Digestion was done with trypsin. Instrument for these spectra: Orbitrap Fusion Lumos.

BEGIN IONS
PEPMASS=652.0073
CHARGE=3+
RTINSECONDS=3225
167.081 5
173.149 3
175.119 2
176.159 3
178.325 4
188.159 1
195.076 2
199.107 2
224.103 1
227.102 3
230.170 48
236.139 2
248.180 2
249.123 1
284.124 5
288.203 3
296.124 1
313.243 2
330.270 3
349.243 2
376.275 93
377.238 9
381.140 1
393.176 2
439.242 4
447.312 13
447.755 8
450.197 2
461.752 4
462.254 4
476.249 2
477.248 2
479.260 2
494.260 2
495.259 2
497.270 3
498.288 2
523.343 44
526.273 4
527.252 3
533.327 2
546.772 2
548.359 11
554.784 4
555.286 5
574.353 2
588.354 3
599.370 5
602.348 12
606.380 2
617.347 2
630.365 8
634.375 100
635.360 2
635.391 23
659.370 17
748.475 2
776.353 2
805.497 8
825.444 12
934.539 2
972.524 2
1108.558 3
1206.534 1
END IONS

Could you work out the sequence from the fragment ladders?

The precursor at m/z 652.0073 with charge 3+ has a neutral mass of 1953.000 Da.

y series | from C-terminus | start H2O + H+ (19.018):
y1 376.275: +357.257 = K(+229.16)
y2 447.312: +71.037 = A
y3 548.359: +101.047 = T
y4 635.391: +87.032 = S
y5 748.475: +113.084 = L/I
y6 805.497: +57.022 = G
y7 934.539: +129.042 = E
Difference between MH+ and the last y ion: 1019.47 = a gap of unknown composition

The b series goes from the N-terminus, and its starting value is a proton (1.007):
b1 377.238: +376.231 = F with the terminal +229.16
b3 602.348: +225.110 = a gap that may be P + Q (this step gives no order)
b4 659.370: +57.022 = G
b? 1206.534: +547.164 = a gap of unknown composition

The complement of y 934.539 lies 361.11 from b 659.370: a gap of unknown composition

What the steps support is (tmt)-F[225.110]G[361.11]EGLSTAK(tmt); they leave the rest open. Any L could be I.

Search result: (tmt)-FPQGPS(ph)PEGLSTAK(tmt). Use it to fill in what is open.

225.110 = PQ (calculated 225.111)
361.11 = PS(ph)P (calculated 361.104)
The peptide's calculated mass is 1953.001 Da.

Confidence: 0.99
Annotated peaks:
mz,ion
230.170,intact tag
284.124,int. PEG
349.243,a1
376.275,y1
377.238,b1
447.312,y2
548.359,y3
574.353,a3
602.348,b3
635.391,y4
659.370,b4
748.475,y5
805.497,y6
825.444,b6-H3PO4
934.539,y7
1108.558,b9-H3PO4
1206.534,b9